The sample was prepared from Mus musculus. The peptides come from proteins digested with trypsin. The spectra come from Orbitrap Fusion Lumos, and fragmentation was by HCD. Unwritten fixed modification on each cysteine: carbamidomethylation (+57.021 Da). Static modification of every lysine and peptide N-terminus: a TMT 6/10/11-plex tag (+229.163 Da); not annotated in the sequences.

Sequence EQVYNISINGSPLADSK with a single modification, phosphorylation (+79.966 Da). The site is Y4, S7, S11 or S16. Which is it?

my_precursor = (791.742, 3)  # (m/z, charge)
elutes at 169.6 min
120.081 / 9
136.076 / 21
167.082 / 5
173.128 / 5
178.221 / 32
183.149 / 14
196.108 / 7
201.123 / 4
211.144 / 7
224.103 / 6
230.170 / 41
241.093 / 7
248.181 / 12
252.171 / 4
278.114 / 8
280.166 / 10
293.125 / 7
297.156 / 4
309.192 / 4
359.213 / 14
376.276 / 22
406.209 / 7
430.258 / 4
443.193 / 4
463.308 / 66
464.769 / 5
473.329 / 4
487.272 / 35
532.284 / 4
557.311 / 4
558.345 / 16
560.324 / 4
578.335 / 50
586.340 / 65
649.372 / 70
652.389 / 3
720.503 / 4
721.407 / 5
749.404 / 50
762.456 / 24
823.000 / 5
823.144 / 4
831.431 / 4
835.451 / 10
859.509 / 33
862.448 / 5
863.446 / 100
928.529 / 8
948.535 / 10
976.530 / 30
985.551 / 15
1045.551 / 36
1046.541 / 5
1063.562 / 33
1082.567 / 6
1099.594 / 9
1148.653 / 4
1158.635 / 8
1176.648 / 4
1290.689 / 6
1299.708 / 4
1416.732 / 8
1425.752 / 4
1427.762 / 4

The site is S11: EQVYNISINGS[+79.9663]PLADSK. ion(s): b7 at 1063.562, b8 at 1176.648 and b9 at 1290.689 | fits: S11 | does not fit: S7. The evidence from y2 at 463.308, y3 at 578.335 and y4 at 649.372 fits S11 and not S16. Agreement with b4 at 749.404, b5 at 863.446 and b7 at 1063.562 is found for S11 but not for Y4.

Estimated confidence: high
Peak annotations:
m/z 136.076: Imm-Y
m/z 173.128: int. IS-CO
m/z 183.149: int. PL-CO
m/z 201.123: int. IS
m/z 211.144: int. PL
m/z 230.170: whole tag
m/z 278.114: int. YN
m/z 359.213: b1
m/z 376.276: y1
m/z 430.258: y6++
m/z 463.308: y2
m/z 464.769: y7-H3PO4++
m/z 487.272: b2
m/z 558.345: a3
m/z 560.324: y3-H2O
m/z 578.335: y3
m/z 586.340: b3
m/z 649.372: y4
m/z 721.407: a4
m/z 749.404: b4
m/z 762.456: y5
m/z 835.451: a5
m/z 859.509: y6
m/z 863.446: b5
m/z 928.529: y7-H3PO4
m/z 948.535: a6
m/z 976.530: b6
m/z 985.551: y8-H3PO4
m/z 1045.551: b7-H2O
m/z 1046.541: b7-NH3
m/z 1063.562: b7
m/z 1099.594: y9-H3PO4
m/z 1148.653: a8
m/z 1158.635: b8-H2O
m/z 1176.648: b8
m/z 1290.689: b9
m/z 1299.708: y11-H3PO4
m/z 1416.732: b11-H3PO4